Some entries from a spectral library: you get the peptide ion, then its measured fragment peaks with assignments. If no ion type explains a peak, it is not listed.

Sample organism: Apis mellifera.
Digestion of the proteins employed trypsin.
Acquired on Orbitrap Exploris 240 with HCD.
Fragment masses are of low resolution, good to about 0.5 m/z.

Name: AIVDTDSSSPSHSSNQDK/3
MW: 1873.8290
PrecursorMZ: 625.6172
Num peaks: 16
147.2 24 y1
157.2 100 a2
185.2 47 b2
244.2 10 y2-H2O
262.2 10 y2
390.2 6 y3
504.2 5 y4
591.2 8 y5
678.2 7 y6
688.3 7 y13 2+
796.3 6 y15 2+
815.4 7 y7
999.6 24 y9
1000.6 15 y9 iso1
1086.6 9 y10
1087.6 6 y10 iso1
Certainty: confident

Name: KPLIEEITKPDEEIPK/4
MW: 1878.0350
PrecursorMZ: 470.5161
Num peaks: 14
147.2 22 y1
209.2 16 b2-NH3
226.2 48 b2
244.3 100 y2
321.3 47 b3-H2O
339.3 69 b3
357.3 19 y3
452.4 61 b4
581.4 26 b5
693.5 18 b6-NH3
694.4 10 b6-NH3 iso1
710.4 18 b6
827.5 50 y7
828.4 26 y7 iso1
Certainty: confident